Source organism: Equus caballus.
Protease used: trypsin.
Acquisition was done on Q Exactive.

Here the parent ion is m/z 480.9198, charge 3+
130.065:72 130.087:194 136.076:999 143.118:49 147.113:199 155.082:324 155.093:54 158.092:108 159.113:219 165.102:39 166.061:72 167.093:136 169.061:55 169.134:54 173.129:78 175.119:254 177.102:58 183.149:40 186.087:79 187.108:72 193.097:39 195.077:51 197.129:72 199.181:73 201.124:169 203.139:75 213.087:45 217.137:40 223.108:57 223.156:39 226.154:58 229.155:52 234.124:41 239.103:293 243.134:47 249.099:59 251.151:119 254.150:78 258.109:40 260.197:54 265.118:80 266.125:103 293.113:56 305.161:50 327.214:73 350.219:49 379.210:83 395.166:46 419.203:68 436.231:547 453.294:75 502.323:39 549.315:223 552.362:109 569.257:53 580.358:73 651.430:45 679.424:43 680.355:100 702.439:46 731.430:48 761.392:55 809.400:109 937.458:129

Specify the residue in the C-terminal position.
R, arginine.

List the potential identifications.
GPVIHQEMIGGFR (0.99)

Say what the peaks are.
155.082: b2 | 158.092: y1-NH3 | 175.119: y1 | 226.154: a3 | 254.150: b3 | 305.161: y2-NH3 | 350.219: VIH internal | 379.210: y3 | 395.166: HQE internal | 419.203: y4-NH3 | 436.231: y4 | 549.315: y5 | 680.355: y6 | 761.392: b7 | 809.400: y7 | 937.458: y8

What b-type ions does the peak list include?
b2, b3 and b7.

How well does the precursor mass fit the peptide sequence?
With a calculated m/z of 480.9187, the error comes to +2.2 ppm.